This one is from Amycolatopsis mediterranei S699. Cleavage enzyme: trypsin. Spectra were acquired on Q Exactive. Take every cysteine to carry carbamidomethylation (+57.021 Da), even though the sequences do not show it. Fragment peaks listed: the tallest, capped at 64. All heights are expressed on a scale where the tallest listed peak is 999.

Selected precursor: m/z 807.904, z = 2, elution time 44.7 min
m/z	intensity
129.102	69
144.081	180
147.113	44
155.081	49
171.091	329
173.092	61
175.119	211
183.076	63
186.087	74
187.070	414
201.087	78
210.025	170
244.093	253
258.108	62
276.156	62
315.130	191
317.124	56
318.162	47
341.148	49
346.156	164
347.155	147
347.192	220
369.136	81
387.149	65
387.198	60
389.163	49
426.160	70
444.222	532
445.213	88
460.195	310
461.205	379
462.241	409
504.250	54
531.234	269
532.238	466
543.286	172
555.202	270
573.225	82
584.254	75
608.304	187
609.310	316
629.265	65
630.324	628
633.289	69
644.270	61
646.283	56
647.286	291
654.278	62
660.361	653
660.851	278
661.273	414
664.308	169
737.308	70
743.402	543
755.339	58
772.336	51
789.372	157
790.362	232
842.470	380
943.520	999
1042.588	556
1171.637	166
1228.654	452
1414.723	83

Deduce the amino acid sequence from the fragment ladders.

The precursor ion (m/z 807.904, charge 2+) has a neutral mass of 1613.793 Da.

Stepping through the y ions from the C-terminus, beginning from water plus a proton (19.018):
y1 175.119: +156.101 = R
y3 387.198: +212.079 = a gap consistent with D + P
y4 444.222: +57.024 = G
y5 543.286: +99.064 = V
y6 630.324: +87.038 = S
y7 743.402: +113.078 = L/I
y8 842.470: +99.068 = V
y9 943.520: +101.050 = T
y10 1042.588: +99.068 = V
y11 1171.637: +129.049 = E
y12 1228.654: +57.017 = G
y 1414.723: +186.069 = a gap consistent with W, or A + D, or E + G
Mass difference, last y ion to MH+: 200.08 = a gap consistent with A + E

In the b series, reading runs from the N-terminus and begins at a proton (1.007):
b2 201.087: +200.080 = a gap consistent with A + E
b3 258.108: +57.021 = G
b4 387.149: +129.041 = E
b 573.225: +186.076 = a gap consistent with W, or A + D, or E + G

Result: [gap 200.080]GEGEVTVLSVG[gap 212.079]R, incomplete where a mass is shown. L is written for L/I.

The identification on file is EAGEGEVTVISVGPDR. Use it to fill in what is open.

The gap of 200.080 is EA, calculated 200.080.
The gap of 212.079 is PD, calculated 212.080.
Calculated mass 1613.790 Da; observed 1613.793 Da.

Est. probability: 99%
Labelled peaks: 155.081 = internal-GP; 173.092 = a2+; 175.119 = y1+; 183.076 = b2-H2O+; 187.070 = internal-GE; 201.087 = b2+; 244.093 = internal-GEG; 258.108 = b3+; 315.130 = internal-AGEG; 369.136 = b4-H2O+; 387.149 = b4+; 387.198 = y3+; 426.160 = b5-H2O+; 444.222 = y4+; 543.286 = y5+; 555.202 = b6-H2O+; 573.225 = b6+; 630.324 = y6+; 654.278 = b7-H2O+; 743.402 = y7+; 842.470 = y8+; 943.520 = y9+; 1042.588 = y10+; 1171.637 = y11+; 1228.654 = y12+; 1414.723 = y14+